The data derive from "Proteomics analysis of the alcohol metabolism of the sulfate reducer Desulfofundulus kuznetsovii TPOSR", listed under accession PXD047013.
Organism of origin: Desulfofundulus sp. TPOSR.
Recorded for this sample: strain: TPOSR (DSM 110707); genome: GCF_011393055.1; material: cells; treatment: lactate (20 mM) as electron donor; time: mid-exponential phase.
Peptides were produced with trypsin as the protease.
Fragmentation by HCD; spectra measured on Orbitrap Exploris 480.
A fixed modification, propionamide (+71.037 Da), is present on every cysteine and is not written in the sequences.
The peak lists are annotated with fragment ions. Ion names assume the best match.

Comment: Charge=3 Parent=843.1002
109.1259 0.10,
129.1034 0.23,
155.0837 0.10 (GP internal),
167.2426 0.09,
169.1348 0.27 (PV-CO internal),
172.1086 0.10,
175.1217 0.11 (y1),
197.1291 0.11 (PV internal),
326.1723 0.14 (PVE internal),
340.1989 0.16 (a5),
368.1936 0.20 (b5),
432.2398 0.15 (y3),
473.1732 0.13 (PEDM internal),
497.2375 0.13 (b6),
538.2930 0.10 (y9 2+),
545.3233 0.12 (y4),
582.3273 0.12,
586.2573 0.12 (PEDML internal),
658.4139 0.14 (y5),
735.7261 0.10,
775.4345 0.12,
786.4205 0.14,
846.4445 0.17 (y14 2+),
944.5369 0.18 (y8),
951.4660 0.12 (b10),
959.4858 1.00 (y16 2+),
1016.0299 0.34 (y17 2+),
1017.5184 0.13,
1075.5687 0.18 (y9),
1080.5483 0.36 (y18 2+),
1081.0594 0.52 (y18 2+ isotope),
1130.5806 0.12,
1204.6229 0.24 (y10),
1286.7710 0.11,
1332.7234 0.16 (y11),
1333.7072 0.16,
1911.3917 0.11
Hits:
1) GGGPVELPEDMLKEMTGQLIAWR (confident)
Chemical formula: C111H179N29O34S2
Error: +7.0 ppm
Explained intensity: 76%
Cleavages seen: 13 of 22
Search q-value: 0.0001